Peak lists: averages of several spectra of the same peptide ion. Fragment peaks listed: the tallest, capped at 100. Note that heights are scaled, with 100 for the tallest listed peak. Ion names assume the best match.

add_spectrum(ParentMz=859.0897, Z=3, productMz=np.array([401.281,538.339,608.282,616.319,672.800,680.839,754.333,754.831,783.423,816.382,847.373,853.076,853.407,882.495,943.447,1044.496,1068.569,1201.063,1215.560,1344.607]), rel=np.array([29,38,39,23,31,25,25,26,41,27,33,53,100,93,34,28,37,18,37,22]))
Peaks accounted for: 853.407: precursor-NH3+++, 882.495: b9, 853.076: precursor-H2O+++, 783.423: b8, 608.282: y10++, 538.339: y4, 1215.560: y10, 1068.569: b10, 943.447: y7, 847.373: y13++, 672.800: y11++, 401.281: y3, 1044.496: y8, 816.382: y21+++, 754.831: y12++ isotope, 754.333: y12++, 680.839: b12++, 616.319: b11++, 1344.607: y11, 1201.063: b21++
Best match: KPQVGVSSVWYEGNTC[Carbamidomethyl]NMHLLR (good)
Modified residues: carbamidomethylation on C16; Formula: C112H175N33O33S2; Theoretical neutral mass: 2574.2471 Da; Matched intensity: 100%; Cleavages seen: 11 of 21; Residues the ladder does not order: P2-S8, G13-N14, C16-M18

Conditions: Sample organism: Zea mays. Fragmentation method: CID.